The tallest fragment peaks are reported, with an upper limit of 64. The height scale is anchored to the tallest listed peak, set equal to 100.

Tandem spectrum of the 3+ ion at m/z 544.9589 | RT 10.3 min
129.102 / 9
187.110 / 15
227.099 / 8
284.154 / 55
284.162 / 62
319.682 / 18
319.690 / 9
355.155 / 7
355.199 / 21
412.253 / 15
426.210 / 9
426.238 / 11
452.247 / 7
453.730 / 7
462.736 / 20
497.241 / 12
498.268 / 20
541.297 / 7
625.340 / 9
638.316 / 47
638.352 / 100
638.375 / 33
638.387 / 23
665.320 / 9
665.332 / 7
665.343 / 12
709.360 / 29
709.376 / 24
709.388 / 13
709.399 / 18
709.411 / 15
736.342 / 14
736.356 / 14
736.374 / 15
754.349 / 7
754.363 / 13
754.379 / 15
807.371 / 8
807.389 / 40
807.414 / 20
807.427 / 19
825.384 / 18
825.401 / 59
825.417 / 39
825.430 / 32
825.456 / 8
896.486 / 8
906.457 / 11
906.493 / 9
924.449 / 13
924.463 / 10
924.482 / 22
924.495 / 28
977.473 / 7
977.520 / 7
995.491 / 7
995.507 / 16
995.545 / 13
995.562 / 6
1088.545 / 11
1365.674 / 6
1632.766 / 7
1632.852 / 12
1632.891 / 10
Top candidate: EAKPQEAAVAPEKPPA
How sure: 99%
Other candidates: -
Mods: none; Chemical formula: C72H117N19O24; Mass error: +1.8 ppm; Protein match: Myristoylated alanine-rich C-kinase substrate (MARCKS, P29966); Precursor neutral mass: 1631.855 Da; Residues whose order the peaks leave open: E1-P4, Q5-A7, P15-A16
Ion assignments:
187.110,y2
284.162,y3
412.253,y4
541.297,y5
638.352,y6
319.682,y6^2+
709.388,y7
355.199,y7^2+
426.238,b4
754.379,b7
825.417,b8
924.482,b9
462.736,b9^2+
995.507,b10
498.268,b10^2+
665.320,b6-18
736.356,b7-18
807.389,b8-18
906.457,b9-18
453.730,b9-18^2+
977.520,b10-18
896.486,a9
1632.852,prec
227.099,int. PE
452.247,int. PEKP
497.241,int. PQEAA

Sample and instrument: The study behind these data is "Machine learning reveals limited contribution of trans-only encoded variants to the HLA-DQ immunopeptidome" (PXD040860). This sample is of Homo sapiens origin. Protease: none. Tandem mass spectra were obtained on TripleTOF 5600.